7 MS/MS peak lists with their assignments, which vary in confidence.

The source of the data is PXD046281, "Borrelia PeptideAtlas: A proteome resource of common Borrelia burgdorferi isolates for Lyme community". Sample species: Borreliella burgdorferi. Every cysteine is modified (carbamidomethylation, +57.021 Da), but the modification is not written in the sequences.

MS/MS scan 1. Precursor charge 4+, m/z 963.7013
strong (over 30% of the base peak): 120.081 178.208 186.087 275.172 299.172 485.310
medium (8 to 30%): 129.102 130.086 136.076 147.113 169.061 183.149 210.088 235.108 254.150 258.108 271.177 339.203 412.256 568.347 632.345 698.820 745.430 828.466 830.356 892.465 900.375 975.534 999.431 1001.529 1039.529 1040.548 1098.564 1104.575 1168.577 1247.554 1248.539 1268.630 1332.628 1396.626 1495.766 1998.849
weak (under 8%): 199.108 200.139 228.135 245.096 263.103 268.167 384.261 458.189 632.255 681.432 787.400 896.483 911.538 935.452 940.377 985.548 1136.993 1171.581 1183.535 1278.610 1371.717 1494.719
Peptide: unidentified

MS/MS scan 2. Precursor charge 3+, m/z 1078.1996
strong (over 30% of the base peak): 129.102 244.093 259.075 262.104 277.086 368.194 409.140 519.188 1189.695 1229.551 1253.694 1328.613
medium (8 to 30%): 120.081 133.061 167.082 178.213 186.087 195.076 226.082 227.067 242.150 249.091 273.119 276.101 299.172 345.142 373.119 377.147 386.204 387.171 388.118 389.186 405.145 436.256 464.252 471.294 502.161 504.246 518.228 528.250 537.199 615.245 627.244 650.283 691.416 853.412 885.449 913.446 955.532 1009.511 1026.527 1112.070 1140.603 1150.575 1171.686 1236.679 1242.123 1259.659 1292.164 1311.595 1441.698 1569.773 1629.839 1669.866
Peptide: not identified

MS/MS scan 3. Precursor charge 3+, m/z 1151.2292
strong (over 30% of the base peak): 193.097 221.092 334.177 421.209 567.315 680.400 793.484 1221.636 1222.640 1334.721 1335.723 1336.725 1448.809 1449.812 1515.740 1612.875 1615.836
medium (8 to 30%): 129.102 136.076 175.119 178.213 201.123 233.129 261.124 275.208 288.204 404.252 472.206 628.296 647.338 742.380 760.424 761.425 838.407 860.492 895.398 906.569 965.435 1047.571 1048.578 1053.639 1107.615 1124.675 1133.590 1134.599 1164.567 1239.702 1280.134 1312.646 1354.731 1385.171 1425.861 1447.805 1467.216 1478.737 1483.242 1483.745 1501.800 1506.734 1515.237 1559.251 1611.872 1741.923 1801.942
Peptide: unknown

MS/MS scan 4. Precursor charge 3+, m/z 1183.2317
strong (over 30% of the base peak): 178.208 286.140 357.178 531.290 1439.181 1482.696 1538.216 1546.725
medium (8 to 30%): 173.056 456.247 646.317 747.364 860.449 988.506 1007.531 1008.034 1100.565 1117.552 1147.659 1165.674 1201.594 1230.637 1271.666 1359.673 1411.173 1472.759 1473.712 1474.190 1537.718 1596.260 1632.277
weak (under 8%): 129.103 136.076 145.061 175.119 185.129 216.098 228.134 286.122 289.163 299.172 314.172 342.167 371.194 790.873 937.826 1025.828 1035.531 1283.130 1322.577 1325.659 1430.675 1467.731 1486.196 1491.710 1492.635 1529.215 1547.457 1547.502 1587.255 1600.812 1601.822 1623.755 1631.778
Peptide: not identified

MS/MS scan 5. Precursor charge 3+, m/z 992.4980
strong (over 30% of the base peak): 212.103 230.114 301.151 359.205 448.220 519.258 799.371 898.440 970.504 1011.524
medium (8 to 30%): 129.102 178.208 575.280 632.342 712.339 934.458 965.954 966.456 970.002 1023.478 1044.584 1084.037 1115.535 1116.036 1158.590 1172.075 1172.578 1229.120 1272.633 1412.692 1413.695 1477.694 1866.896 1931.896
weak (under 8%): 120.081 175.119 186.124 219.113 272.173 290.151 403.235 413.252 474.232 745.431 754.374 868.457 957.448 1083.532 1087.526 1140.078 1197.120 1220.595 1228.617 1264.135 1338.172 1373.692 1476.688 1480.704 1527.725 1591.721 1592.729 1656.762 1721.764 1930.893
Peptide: not identified

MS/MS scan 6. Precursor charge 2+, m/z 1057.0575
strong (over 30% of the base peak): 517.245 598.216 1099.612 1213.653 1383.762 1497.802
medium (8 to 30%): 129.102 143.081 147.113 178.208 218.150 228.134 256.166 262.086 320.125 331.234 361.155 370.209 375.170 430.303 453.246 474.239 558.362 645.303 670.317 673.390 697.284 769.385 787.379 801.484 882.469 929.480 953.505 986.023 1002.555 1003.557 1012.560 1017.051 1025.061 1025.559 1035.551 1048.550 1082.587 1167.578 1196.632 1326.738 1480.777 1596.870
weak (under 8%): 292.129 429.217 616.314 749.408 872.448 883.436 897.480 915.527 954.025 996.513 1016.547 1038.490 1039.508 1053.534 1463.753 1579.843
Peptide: [+42.0106]-VLN[+0.9840]M[+15.9949]VNGLNPSNKDQVLAK 95%
Fragment matches: y1 = 147.11; y2 = 218.15; y3 = 331.23; y4 = 430.30; y5 = 558.36; y6 = 673.39; y7 = 801.48; y8 = 915.53; y9 = 1002.56; y10 = 1099.61; y11 = 1213.65; y12 = 1326.74; y13 = 1383.76; y14 = 1497.80; y14++ = 749.41; y15 = 1596.87; y16++ = 872.45; y1-H2O = 129.10; y10-NH3 = 1082.59; y11-NH3 = 1196.63; y14-NH3 = 1480.78; y15-NH3 = 1579.84; prec-CH4SO++ = 1025.06; prec-NH3++ = 1048.55; int. LN = 228.13; int. M[+15.9949]VN = 361.16; int. PSNKDQ = 670.32; y9 13C = 1003.56; prec-CH4SO++ 13C = 1025.56

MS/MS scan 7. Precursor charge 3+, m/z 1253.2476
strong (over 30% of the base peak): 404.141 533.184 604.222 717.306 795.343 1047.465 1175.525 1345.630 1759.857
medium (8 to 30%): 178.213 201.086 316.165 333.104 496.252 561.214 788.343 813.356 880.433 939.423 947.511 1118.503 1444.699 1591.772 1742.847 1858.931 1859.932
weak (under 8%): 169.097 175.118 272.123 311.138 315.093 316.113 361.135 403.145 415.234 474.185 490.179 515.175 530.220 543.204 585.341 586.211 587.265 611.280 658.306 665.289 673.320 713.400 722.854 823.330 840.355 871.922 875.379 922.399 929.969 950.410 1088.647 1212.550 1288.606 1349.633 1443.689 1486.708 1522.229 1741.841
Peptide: none found